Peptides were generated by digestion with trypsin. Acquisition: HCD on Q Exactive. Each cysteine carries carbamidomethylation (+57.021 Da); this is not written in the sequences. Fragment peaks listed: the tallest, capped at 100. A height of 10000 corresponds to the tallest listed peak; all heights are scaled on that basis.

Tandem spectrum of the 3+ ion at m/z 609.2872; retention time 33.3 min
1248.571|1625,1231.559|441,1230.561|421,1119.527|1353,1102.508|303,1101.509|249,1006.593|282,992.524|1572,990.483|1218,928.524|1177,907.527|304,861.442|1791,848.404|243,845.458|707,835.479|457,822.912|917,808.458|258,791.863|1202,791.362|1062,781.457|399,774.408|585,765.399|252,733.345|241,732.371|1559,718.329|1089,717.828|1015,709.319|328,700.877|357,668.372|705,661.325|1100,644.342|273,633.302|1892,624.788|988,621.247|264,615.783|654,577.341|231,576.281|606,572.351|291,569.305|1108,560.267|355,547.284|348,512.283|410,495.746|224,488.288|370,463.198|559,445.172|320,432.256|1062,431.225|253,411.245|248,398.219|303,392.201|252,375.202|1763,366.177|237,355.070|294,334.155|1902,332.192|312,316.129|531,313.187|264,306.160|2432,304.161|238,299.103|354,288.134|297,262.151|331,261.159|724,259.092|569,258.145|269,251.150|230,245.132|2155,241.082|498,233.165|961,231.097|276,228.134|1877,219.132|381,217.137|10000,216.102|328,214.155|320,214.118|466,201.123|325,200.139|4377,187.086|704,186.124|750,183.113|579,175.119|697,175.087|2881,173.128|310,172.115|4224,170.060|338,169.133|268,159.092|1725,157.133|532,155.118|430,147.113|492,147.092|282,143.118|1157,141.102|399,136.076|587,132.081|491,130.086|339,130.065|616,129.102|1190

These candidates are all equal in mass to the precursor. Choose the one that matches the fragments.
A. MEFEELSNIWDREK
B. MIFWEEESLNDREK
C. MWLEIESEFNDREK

B, which is MIFWEEESLNDREK. Matched b and y ion counts: 3 for A, 17 for B and 4 for C.

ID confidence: 0.99
Annotated peaks:
129.102 → y1-H2O
130.086 → y1-NH3
147.113 → y1
159.092 → imm W
217.137 → a2
245.132 → b2
258.145 → y2-H2O
392.201 → b3
431.225 → y7++
432.256 → y3
445.172 → internal WEE
463.198 → internal FWE
495.746 → y8++
547.284 → y4
560.267 → y9++
576.281 → internal IFWE
615.783 → y10-H2O++
624.788 → y10++
661.325 → y5
709.319 → y11-NH3++
717.828 → y11++
718.329 → y11++ M+1
774.408 → y6
791.362 → y12++
791.863 → y12++ M+1
861.442 → y7
990.483 → y8
1101.509 → y9-H2O
1102.508 → y9-NH3
1119.527 → y9
1230.561 → y10-H2O
1231.559 → y10-H2O M+1
1248.571 → y10